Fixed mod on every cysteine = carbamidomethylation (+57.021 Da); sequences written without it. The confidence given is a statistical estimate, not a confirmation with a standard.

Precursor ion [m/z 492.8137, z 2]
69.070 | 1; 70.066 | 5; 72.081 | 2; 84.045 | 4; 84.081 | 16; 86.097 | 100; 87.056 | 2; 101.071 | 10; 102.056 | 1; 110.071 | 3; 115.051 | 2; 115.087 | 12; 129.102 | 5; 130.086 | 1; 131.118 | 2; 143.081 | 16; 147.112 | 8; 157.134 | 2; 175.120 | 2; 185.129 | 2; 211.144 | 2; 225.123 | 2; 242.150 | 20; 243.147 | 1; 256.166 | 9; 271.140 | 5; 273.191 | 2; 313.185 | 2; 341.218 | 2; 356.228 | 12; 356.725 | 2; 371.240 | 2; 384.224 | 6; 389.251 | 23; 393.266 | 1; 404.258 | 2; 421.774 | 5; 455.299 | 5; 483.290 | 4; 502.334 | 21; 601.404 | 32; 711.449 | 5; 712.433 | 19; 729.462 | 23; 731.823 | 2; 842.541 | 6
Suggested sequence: AAIQVIK(+114.04)K 0.99
Elemental formula: C44H81N13O12; Monoisotopic mass: 983.6128 Da; Matched intensity: 90%; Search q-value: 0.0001; Neutral mass: 983.613 Da
Fragment matches: 147.112: y1 | 389.251: y2 | 502.334: y3 | 601.404: y4 | 729.462: y5 | 842.541: y6 | 421.774: y6++ | 143.081: b2 | 256.166: b3 | 384.224: b4 | 483.290: b5 | 129.102: y1-H2O | 130.086: y1-NH3 | 371.240: y2-H2O | 712.433: y5-NH3 | 356.725: y5-NH3++ | 115.087: a2 | 356.228: a4 | 455.299: a5 | 157.134: internal AI-CO | 185.129: internal AI | 242.150: internal IQ | 313.185: internal AIQ | 341.218: internal IQV | 72.081: imm(V) | 84.045: imm(Q-NH3) | 84.081: imm(K-NH3) | 86.097: imm(L/I) | 101.071: imm(Q)

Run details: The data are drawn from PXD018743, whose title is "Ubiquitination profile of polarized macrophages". Organism(s): Mus musculus. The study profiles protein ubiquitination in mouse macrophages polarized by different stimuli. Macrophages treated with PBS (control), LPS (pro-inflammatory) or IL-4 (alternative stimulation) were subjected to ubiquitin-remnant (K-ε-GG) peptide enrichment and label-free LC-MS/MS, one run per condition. The sample: material: macrophages; treatment: vehicle (PBS); extract: K-ε-GG ubiquitin remnant peptide enrichment. Peptides were produced with trypsin as the protease. Data were collected with HCD fragmentation on Q Exactive.